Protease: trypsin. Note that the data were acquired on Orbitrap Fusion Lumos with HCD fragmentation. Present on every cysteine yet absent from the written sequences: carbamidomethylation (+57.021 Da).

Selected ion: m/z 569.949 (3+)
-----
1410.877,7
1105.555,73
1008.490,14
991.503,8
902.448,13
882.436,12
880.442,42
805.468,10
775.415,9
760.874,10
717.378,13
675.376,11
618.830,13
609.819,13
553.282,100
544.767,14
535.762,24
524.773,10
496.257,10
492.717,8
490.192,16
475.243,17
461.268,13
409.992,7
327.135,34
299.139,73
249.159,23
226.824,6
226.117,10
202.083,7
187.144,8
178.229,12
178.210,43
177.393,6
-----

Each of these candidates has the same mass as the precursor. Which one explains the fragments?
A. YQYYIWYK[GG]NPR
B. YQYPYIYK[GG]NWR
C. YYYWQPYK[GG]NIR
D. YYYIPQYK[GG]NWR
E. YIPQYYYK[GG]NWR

Best fit: D
Ion types: b and y; matched: 0 for A, 3 for B, 3 for C, 9 for D and 3 for E.

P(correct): 0.99
Marked peaks: 475.24 [y3 +NWR], 717.38 [y4 +K[GG]], 880.44 [y5 +Y], 1008.49 [y6 +Q], 1105.56 [y7 +P], 553.28 [y7++], 609.82 [y8++ +I], 327.14 [b2 +YY], 490.19 [b3 +Y], 544.77 [y7-NH3++], 299.14 [a2], 226.12 [int PQ]